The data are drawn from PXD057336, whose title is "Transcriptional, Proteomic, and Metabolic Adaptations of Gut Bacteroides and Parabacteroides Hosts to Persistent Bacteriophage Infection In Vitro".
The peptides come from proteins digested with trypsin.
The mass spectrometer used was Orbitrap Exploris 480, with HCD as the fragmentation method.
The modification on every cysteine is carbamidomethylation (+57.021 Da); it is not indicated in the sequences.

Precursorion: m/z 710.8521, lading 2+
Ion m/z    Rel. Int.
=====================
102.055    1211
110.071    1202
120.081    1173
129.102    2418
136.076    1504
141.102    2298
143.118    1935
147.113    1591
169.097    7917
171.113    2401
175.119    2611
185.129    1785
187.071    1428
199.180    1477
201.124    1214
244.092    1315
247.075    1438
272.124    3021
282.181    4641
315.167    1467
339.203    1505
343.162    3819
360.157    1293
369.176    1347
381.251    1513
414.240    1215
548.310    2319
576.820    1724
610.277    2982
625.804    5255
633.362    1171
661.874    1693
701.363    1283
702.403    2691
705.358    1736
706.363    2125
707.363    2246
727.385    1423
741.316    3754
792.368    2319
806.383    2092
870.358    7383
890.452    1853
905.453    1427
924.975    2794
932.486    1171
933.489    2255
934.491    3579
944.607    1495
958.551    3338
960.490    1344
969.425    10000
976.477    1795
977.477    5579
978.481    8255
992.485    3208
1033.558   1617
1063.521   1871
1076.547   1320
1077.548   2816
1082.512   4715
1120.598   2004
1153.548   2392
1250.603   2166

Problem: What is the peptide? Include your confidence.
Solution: VAPAIVEMGCFAR (probable)

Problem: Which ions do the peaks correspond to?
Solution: 102.055 = imm. E; 120.081 = imm. F; 143.118 = a2; 171.113 = b2; 175.119 = y1; 282.181 = int. PAI; 339.203 = b4; 381.251 = int. PAIV; 610.277 = y5; 625.804 = y11++; 741.316 = y6; 870.358 = y7; 969.425 = y8; 1082.512 = y9; 1153.548 = y10; 1250.603 = y11
Probable co-eluting peptide: MDLASLTEQVCR [z=2] - 247.075 = b2; 360.157 = b3; 792.368 = y6; 905.453 = y7; 992.485 = y8; 1063.521 = y9